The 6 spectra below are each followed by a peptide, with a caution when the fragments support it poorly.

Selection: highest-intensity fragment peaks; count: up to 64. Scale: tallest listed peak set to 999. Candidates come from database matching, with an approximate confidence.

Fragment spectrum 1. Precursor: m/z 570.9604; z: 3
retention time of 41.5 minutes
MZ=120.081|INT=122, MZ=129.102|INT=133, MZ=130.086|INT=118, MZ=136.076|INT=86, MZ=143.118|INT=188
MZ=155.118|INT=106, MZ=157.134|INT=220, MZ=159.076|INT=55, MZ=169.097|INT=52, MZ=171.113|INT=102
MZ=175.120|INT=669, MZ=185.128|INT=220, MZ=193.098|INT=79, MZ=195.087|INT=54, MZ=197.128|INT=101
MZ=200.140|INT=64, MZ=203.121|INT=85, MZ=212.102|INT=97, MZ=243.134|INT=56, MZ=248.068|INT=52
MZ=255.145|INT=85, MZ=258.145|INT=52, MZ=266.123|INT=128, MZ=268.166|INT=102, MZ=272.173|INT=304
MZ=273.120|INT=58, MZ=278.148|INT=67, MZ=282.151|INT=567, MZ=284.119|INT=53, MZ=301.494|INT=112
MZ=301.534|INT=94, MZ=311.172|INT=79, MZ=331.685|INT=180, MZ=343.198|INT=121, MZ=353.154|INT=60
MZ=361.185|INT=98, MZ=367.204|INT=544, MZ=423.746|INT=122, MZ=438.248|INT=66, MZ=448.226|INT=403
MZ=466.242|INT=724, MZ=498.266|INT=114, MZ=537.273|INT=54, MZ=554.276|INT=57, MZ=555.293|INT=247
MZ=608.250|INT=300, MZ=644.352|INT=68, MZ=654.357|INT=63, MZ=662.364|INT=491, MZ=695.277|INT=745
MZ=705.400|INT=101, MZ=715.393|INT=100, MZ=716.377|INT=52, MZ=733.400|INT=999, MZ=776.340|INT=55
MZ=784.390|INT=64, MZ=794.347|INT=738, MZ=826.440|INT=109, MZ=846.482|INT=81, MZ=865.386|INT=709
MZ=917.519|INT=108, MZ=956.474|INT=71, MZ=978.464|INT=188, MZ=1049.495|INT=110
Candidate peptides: {"HGASLPVAIAVSC(cam)SADR": "near certain, 99%"}
Molecular formula: C71H119N23O24S; Bonds covered: 13 of 16; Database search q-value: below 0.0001
Matched peaks: b8 at 733.400; y6 at 695.277; y7 at 794.347; b5 at 466.242; y8 at 865.386; y1 at 175.120; b6^2+ at 282.151; b8^2+ at 367.204; b7 at 662.364; b5-18 at 448.226; y5 at 608.250; internal-AI-28 at 157.134; internal-AI at 185.128; y9 at 978.464; internal-VA-28 at 143.118; b7^2+ at 331.685; b3 at 266.123; b9^2+ at 423.746; y10 at 1049.495; b10 at 917.519; internal-PVA at 268.166; internal-VA at 171.113; internal-PV at 197.128; a8 at 705.400; b8-18 at 715.393; y3 at 361.185; b9 at 846.482; b7-18 at 644.352; a5 at 438.248; b4 at 353.154; y2-17 at 273.120; y7-18 at 776.340; internal-AS at 159.076; b2 at 195.087; internal-AVS at 258.145; internal-SC(cam) at 248.068

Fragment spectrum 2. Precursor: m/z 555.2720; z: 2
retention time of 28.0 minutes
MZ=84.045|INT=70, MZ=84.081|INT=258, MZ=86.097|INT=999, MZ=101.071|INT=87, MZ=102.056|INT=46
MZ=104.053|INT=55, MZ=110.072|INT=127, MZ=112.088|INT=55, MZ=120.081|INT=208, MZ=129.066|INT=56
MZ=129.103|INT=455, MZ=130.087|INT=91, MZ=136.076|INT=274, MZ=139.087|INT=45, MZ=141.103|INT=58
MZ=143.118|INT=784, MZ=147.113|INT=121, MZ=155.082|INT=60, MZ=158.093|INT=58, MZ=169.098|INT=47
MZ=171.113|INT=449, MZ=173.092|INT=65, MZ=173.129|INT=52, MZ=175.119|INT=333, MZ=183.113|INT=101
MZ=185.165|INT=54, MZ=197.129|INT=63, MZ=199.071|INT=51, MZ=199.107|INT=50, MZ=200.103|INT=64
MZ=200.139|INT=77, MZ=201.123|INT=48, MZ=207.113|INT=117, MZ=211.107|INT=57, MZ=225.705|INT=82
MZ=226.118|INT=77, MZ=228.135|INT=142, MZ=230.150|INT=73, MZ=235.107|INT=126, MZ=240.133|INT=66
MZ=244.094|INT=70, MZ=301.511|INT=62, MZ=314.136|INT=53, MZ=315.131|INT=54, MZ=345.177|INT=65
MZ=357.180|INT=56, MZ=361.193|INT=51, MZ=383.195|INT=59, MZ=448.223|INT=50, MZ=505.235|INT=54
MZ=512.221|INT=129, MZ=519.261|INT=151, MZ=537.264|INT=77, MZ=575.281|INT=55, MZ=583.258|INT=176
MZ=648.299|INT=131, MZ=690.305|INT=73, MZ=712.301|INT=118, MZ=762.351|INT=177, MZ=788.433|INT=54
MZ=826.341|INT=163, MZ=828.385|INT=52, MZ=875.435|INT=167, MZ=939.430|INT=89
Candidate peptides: {"AVLNEASMM(ox)K": "toss-up, 50%", "AVLNEASM(ox)MK": "toss-up, 50%"}
Positional isomers that this scan does not fully resolve.
Matched peaks, taking the likeliest candidate: immonium L/I at 86.097; a2 at 143.118; y1-18 at 129.103; b2 at 171.113; immonium K-17 at 84.081; y7-64 at 762.351; y5 at 583.258; y8-64 at 875.435; y7 at 826.341; y5-64 at 519.261; y6-64 at 648.299; y4 at 512.221; y1 at 147.113; y6 at 712.301; y1-17 at 130.087; y8 at 939.430; y2-64 at 230.150; immonium E-18 at 84.045; internal-LNE at 357.180; immonium M at 104.053; internal-NEA at 315.131; y3-64 at 361.193; y4-64 at 448.223; immonium E at 102.056

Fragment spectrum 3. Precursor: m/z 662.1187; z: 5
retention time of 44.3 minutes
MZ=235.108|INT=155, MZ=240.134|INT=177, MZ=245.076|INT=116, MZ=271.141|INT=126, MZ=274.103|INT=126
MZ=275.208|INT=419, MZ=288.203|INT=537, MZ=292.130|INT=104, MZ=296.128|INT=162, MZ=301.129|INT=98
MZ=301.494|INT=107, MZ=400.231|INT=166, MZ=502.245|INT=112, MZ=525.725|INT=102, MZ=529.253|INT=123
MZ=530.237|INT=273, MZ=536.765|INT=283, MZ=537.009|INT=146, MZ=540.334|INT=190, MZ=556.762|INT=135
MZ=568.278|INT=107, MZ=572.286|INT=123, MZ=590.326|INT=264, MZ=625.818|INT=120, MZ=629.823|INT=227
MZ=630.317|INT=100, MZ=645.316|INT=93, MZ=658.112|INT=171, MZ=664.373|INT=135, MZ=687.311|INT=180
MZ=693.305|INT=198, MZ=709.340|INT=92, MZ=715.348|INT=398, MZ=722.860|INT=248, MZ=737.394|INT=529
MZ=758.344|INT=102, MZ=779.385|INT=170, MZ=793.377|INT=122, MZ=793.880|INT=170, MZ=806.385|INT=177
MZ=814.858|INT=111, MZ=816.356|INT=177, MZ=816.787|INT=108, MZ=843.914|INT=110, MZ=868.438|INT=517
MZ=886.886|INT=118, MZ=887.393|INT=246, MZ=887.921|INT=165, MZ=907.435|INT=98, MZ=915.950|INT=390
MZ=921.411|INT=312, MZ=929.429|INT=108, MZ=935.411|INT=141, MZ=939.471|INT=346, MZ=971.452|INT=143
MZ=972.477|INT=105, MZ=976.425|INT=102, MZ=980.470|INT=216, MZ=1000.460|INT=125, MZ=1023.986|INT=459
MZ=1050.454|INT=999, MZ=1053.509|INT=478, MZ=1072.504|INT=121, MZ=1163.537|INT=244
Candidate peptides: {"YASAHYLDELPSEGSELGHGFRDEELEKK": "near certain, 99%"}
Molecular formula: C145H216N38O51; Bonds covered: 14 of 28; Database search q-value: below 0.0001
Matched peaks: b9 at 1050.454; y18^2+ at 1023.986; y2 at 275.208; y19^3+ at 715.348; y16^2+ at 915.950; b8 at 921.411; b5 at 530.237; y12^2+ at 722.860; b10 at 1163.537; y17^2+ at 980.470; b6 at 693.305; b7 at 806.385; b2 at 235.108; internal-SEG at 274.103; y19^2+ at 1072.504; y10^2+ at 625.818; a5 at 502.245; y14^2+ at 843.914; b9^2+ at 525.725; b14-18^2+ at 758.344; y16-17^2+ at 907.435

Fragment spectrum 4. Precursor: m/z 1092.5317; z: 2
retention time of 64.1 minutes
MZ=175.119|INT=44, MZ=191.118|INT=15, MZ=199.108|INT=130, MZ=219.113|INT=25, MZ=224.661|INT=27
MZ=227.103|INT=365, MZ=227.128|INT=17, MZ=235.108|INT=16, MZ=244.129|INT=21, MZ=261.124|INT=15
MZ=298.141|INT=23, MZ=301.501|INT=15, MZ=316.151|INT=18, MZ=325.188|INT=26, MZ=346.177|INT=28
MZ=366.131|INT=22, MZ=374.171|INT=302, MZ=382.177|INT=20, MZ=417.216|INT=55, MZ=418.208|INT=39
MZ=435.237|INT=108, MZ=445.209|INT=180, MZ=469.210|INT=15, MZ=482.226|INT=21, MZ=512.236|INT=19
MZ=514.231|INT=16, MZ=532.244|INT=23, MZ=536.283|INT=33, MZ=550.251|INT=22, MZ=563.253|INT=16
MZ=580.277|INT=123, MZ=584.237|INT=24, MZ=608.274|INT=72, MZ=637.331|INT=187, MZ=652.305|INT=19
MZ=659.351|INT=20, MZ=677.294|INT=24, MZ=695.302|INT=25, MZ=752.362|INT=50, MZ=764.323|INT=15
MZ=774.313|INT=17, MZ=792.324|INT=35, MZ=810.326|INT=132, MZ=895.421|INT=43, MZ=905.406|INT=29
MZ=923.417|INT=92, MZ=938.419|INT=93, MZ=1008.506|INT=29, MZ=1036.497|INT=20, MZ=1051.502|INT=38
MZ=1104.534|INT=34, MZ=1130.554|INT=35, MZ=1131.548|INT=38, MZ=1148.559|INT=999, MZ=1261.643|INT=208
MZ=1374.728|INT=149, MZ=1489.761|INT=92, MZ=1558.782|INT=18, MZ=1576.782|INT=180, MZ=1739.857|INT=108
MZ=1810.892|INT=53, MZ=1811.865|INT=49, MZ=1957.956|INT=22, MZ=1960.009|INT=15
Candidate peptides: {"PEFAYSDLLPLGEDTTPYR": "near certain, 99%"}
Molecular formula: C100H146N22O33; Bonds covered: 15 of 18; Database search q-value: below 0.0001
Matched peaks: y10 at 1148.559; b2 at 227.103; b3 at 374.171; y11 at 1261.643; y5 at 637.331; b4 at 445.209; y14 at 1576.782; y12 at 1374.728; b7 at 810.326; a2 at 199.108; a5 at 580.277; y3 at 435.237; y15 at 1739.857; y8 at 938.419; b8 at 923.417; y13 at 1489.761; b5 at 608.274; a4 at 417.216; y16 at 1810.892; y6 at 752.362; y1 at 175.119; a8 at 895.421; y3-17 at 418.208; y10-17 at 1131.548; y9 at 1051.502; y10-18 at 1130.554; b7-18 at 792.324; y4 at 536.283; b8-18 at 905.406; a9 at 1008.506; a3 at 346.177; b6 at 695.302; internal-FA at 219.113; b6-18 at 677.294; internal-SDL-18 at 298.141; y17 at 1957.956; internal-YSD at 366.131; b9 at 1036.497; internal-FAY at 382.177; internal-PLGED at 512.236; internal-SDL at 316.151; y14-18 at 1558.782; internal-AY at 235.108; internal-FA-28 at 191.118; internal-PY at 261.124; internal-FAYS at 469.210

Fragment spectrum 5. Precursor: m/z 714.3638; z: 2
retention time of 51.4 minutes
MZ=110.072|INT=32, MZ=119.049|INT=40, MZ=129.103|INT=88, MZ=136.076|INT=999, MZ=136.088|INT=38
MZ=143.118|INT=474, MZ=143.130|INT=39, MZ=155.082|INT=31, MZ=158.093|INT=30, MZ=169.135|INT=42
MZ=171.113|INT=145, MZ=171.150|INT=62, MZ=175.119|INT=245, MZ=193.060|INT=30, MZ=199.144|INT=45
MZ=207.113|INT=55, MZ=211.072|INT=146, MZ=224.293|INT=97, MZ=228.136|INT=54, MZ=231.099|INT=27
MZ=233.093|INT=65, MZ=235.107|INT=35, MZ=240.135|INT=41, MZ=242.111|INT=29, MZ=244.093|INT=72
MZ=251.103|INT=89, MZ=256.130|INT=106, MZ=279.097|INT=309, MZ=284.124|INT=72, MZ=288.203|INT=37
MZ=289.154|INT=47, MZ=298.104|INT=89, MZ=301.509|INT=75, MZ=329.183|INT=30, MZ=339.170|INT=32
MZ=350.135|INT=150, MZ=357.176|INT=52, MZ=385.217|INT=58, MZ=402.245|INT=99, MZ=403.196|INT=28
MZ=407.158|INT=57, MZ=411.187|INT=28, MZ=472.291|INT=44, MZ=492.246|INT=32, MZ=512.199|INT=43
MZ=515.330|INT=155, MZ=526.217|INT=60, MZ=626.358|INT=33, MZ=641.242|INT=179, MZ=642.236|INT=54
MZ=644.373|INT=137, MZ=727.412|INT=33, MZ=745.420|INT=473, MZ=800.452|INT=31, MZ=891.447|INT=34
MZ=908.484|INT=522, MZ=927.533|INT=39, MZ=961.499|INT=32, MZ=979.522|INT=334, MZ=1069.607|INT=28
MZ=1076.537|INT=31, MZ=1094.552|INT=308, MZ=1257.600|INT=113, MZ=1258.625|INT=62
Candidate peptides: {"GIYDAYTELNLR": "near certain, 99%"}
Molecular formula: C64H98N16O21; Bonds covered: 10 of 11; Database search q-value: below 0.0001
Matched peaks: immonium Y at 136.076; y7 at 908.484; a2 at 143.118; y6 at 745.420; y8 at 979.522; internal-YD at 279.097; y9 at 1094.552; y1 at 175.119; y4 at 515.330; internal-YDA at 350.135; b2 at 171.113; y5 at 644.373; y10 at 1257.600; y3 at 402.245; internal-YD-28 at 251.103; y3-17 at 385.217; internal-AY-28 at 207.113; internal-LN at 228.136; internal-ELN at 357.176; y2 at 288.203; internal-AY at 235.107; y6-18 at 727.412; y5-18 at 626.358; y9-18 at 1076.537; y1-17 at 158.093; internal-TE at 231.099

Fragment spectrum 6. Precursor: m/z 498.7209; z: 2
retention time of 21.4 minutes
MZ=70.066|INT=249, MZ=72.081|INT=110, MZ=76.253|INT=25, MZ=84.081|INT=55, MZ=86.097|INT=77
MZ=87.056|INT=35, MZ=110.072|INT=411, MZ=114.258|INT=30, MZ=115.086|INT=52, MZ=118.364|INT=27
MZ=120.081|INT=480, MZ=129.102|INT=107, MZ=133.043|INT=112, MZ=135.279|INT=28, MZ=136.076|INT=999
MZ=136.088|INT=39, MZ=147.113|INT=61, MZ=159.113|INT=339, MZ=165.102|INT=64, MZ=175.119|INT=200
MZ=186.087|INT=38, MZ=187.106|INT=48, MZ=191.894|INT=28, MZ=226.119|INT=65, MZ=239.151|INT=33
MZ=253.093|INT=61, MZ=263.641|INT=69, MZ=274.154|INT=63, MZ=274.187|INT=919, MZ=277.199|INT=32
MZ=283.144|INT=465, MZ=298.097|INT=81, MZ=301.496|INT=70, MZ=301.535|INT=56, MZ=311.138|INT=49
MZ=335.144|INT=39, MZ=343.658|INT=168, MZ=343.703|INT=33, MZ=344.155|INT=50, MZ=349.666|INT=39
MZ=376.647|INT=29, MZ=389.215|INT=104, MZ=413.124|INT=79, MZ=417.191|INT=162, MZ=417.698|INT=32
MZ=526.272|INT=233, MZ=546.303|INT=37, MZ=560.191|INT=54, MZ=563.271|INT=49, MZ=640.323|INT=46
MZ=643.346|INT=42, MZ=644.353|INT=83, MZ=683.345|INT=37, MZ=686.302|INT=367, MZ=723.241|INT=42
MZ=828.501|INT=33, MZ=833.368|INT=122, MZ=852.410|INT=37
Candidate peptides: {"YFC(cam)HDVR": "near certain, 99%"}
Molecular formula: C44H61N13O12S; Bonds covered: 6 of 6; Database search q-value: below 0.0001
Matched peaks: immonium Y at 136.076; y2 at 274.187; immonium F at 120.081; a2 at 283.144; immonium H at 110.072; y5 at 686.302; y4 at 526.272; y1 at 175.119; y5^2+ at 343.658; y6^2+ at 417.191; y6 at 833.368; immonium C(cam) at 133.043; immonium V at 72.081; y3 at 389.215; internal-C(cam)H at 298.097; internal-C(cam)HD at 413.124; y4^2+ at 263.641; internal-HD at 253.093; internal-FC(cam)HD at 560.191; b2 at 311.138; y5-17^2+ at 335.144

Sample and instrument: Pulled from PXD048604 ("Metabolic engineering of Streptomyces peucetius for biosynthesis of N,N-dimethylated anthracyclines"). The origin of the sample is Streptomyces peucetius subsp. caesius. The industrial Streptomyces peucetius strain G001 was engineered with aclarubicin and rhodomycin pathway genes and a dnrS deletion to produce N,N-dimethylated anthracyclines. Label-free quantitative proteomics of the engineered strain MAG304, grown in E1 medium and harvested after 2, 3 or 4 days, was used to check whether the P450 DoxA is abundant enough. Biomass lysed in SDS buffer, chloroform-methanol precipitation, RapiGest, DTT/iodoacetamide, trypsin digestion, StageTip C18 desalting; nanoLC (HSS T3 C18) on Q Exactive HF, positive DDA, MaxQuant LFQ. The proteins had been digested by trypsin. How were the spectra acquired? On Q Exactive HF, using HCD.